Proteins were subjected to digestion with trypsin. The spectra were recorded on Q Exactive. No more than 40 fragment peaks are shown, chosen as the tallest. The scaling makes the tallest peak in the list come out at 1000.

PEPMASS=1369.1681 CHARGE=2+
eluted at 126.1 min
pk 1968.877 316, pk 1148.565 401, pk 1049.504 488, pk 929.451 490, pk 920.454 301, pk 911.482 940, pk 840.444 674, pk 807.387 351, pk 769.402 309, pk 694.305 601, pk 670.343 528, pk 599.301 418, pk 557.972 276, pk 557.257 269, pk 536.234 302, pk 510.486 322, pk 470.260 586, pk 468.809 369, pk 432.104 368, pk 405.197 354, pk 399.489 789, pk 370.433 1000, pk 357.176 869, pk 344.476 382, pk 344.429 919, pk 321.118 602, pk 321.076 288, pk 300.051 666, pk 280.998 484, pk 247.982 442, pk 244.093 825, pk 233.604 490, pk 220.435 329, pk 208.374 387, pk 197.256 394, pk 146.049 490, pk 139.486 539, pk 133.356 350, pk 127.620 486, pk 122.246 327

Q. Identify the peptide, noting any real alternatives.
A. DQIIEAVAAMSVM[+15.9949]DVVELISAMEEK
Confidence: highly likely, 85%
Other contenders: DQIIEAVAAM[+15.9949]SVMDVVELISAMEEK, less likely, 15%

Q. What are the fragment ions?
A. 405.197 (y_3) | 536.234 (y_4) | 694.305 (y_6) | 807.387 (y_7) | 1049.504 (y_9) | 244.093 (b_2) | 357.176 (b_3) | 470.260 (b_4) | 599.301 (b_5) | 670.343 (b_6) | 769.402 (b_7) | 840.444 (b_8) | 911.482 (b_9)